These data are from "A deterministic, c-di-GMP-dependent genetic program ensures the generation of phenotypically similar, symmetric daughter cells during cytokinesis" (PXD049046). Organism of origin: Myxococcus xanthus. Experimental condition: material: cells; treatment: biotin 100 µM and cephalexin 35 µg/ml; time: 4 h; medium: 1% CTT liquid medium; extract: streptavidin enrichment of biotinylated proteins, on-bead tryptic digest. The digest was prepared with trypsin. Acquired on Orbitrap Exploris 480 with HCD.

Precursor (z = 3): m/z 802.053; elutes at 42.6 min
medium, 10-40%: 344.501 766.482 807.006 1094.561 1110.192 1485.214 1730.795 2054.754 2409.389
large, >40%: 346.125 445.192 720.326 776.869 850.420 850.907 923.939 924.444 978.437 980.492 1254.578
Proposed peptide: TDEVLFFLGQYLMEDGQDRK
Posterior probability: 0.90
Mods: none; Calculated mass: 2403.1417 Da; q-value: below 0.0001; Neutral mass: 2403.137 Da; Stretches of unproven order: T1-D2, G9-Q10, Y11-L12, M13-K20
Ions assigned:
346.125	b3
445.192	b4
720.326	y12++
776.869	y13++
850.420	y14++
923.939	y15++
924.444	y15++ isotope
978.437	y8
980.492	y16++
1094.561	y18++
1254.578	y10